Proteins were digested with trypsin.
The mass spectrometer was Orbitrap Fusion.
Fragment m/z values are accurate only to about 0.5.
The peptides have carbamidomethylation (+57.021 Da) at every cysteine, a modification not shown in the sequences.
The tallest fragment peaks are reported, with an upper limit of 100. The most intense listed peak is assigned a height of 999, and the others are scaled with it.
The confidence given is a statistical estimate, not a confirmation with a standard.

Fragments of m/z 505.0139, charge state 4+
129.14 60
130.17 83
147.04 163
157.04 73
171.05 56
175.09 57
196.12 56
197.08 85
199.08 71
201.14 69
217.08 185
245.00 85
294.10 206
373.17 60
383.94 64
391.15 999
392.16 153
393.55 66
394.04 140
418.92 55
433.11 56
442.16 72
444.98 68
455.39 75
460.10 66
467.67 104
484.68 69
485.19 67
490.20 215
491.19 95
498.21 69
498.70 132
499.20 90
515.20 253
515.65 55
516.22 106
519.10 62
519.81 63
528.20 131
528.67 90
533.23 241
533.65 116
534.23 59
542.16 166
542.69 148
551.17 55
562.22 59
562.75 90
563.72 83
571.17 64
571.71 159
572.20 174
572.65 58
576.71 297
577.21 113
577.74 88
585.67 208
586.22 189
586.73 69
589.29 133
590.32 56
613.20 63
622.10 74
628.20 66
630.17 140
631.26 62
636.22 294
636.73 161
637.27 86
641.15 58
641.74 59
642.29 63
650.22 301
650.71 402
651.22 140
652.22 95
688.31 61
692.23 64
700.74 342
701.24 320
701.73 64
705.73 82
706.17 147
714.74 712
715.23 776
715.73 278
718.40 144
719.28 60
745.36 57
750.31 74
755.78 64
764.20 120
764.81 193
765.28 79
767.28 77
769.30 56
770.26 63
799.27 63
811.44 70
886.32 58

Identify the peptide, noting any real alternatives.
RSGVDDRPLSSEEVVPFK (confidence 99%)

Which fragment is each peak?
y3 at 391.15, b13^2 at 715.23, b12^2 at 650.71, b11-H2O^2 at 576.71, b5 at 515.20, b10-H2O^2 at 533.23, y4 at 490.20, b11^2 at 585.67, y2 at 294.10, b14^2 at 764.81, b10^2 at 542.16, y1 at 147.04, y3 13C at 392.16, y6 at 718.40, b6 at 630.17, y5 at 589.29, b9^2 at 498.70, y8^2 at 467.67, y4 13C at 491.19, b13-H2O^2 at 705.73, b5-NH3 at 498.21, b6-NH3 at 613.20, b6 13C at 631.26, y3-H2O at 373.17, y6 13C at 719.28, b7-NH3 at 769.30, y5 13C at 590.32

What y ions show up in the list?
y1, y2, y3, y4, y5, y6 and y8.